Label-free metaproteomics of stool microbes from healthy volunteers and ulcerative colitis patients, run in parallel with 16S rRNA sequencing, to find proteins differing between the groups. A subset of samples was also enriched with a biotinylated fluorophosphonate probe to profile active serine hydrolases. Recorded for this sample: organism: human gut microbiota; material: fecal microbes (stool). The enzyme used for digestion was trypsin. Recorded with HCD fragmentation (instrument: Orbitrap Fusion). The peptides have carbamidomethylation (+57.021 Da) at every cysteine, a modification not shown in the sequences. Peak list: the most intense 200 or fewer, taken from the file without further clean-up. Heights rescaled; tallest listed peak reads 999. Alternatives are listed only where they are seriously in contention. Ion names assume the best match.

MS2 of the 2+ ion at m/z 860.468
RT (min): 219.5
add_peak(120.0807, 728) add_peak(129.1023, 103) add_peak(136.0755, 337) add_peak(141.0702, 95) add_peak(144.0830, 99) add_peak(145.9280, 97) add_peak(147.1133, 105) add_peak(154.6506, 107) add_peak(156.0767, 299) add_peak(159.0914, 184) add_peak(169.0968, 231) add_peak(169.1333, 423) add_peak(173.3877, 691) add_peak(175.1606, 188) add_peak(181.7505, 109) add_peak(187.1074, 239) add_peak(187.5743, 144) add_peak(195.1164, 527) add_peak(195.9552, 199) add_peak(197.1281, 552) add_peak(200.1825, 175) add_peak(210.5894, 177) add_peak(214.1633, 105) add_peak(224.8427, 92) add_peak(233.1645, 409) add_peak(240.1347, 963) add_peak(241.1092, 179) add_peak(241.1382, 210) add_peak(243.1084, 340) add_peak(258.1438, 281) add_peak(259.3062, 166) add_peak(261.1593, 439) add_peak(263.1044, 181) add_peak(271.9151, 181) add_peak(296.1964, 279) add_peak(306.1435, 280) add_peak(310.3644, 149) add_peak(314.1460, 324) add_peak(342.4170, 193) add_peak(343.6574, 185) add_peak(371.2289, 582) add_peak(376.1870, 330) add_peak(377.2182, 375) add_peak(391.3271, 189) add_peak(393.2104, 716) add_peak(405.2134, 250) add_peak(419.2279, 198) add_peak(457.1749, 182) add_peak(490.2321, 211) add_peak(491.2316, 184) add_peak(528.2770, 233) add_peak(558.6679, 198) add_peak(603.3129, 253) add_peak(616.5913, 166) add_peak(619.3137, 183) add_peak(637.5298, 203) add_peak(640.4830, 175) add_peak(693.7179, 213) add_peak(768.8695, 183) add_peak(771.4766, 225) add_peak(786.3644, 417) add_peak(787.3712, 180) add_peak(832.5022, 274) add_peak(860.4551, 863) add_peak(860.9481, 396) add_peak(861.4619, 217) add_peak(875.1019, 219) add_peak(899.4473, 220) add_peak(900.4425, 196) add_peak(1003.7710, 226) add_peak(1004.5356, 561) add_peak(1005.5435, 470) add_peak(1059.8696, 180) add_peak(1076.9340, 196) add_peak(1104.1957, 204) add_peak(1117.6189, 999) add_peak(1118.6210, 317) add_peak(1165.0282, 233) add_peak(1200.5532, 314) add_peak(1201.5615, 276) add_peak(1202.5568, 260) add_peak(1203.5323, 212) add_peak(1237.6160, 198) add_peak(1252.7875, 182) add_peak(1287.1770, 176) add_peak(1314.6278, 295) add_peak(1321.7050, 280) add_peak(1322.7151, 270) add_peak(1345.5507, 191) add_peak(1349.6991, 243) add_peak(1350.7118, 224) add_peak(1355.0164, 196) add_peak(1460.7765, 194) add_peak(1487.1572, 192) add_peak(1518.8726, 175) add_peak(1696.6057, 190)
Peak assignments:
371.2289 → y4
1004.5356 → y10
1117.6189 → y11
261.1593 → b2
376.1870 → b3
490.2321 → b4
603.3129 → b5
1349.6991 → b12
233.1645 → a2
1321.7050 → a12
296.1964 → internal PVV
120.0807 → immonium F
1005.5435 → y10 M+1
1118.6210 → y11 M+1
1322.7151 → a12 M+1
1350.7118 → b12 M+1
Proposed sequence: LFDNILGDVVQIPVVG and a sodium ion in place of a proton (+21.982 Da), position not fixed by the fragments - unlikely, 20%; alternatively LFDNILGDVVQLPVVG with a sodium ion in place of a proton (+21.982 Da) (unlocalised) - unlikely, 20%; alternatively none of these - possible, 60%
The sequence fits with Ile and with Leu.